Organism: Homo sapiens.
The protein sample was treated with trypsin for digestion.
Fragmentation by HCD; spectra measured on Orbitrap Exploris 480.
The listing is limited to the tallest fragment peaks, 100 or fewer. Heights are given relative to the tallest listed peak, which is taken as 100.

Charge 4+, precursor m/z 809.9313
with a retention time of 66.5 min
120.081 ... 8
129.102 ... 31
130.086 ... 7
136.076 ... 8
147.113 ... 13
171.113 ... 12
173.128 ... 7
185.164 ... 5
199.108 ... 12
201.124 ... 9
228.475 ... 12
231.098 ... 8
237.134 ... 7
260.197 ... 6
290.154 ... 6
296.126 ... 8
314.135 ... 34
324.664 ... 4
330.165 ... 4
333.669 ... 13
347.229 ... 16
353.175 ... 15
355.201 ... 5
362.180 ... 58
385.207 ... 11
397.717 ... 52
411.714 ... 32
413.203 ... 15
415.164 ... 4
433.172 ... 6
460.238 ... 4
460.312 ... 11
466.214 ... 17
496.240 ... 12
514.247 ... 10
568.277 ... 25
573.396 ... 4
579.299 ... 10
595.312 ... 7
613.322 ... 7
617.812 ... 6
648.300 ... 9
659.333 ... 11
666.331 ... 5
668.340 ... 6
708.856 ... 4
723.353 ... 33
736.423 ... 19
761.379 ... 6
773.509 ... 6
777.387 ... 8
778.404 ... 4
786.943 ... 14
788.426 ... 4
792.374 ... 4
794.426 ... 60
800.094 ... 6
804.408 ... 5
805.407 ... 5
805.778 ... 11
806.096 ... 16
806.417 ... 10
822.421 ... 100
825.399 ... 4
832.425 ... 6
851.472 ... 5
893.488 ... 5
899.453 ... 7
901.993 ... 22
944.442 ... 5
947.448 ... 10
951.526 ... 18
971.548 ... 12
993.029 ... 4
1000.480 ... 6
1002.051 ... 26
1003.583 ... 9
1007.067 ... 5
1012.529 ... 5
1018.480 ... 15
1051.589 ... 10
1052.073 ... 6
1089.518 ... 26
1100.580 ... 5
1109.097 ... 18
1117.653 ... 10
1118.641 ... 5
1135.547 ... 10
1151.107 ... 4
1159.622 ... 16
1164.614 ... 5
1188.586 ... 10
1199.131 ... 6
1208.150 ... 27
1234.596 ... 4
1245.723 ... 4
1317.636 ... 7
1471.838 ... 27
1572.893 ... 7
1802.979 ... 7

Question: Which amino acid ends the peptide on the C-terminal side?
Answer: Lysine [K].

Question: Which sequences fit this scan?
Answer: GRDHLSGVPTDVTVTETPEKNTESLILSLK
Confidence: almost certain

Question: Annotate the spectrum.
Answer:
129.102  y1-H2O
130.086  y1-NH3
147.113  y1
171.113  internal PT-CO
173.128  internal LS-CO
199.108  internal PT
201.124  internal LS
231.098  internal TE
260.197  y2
290.154  b5^2+
296.126  internal PTD-H2O
314.135  internal PTD
324.664  b6-H2O^2+
330.165  internal VTE
333.669  b6^2+
347.229  y3
353.175  b7-H2O^2+
362.180  b7^2+
411.714  b8^2+
413.203  internal VPTD
460.238  b9^2+
460.312  y4
466.214  b4
514.247  internal PTDVT
568.277  b11^2+
573.396  y5
579.299  b5
613.322  internal PTDVTV
617.812  b12^2+
659.333  b13-H2O^2+
666.331  b6
668.340  b13^2+
723.353  b7
736.423  y13^2+
773.509  y7
786.943  y14^2+
794.426  a8
804.408  b8-H2O
805.407  b8-H2O M+1
822.421  b8
851.472  y15^2+
901.993  y16^2+
951.526  y17^2+
1002.051  y18^2+
1051.589  y19^2+
1100.580  y20-NH3^2+
1109.097  y20^2+
1117.653  y10
1135.547  b11
1151.107  y21-NH3^2+
1159.622  y21^2+
1199.131  y22-H2O^2+
1208.150  y22^2+
1471.838  y13
1572.893  y14
1802.979  y16
Probably co-isolated: MATEVAADALGEEWK, 2+, precursor 810.88. Ions: b4 433.172, y5 648.300, y6 761.379, y7 832.425, y8 947.448, y9 1018.480, y10 1089.518, y11 1188.586, y12 1317.636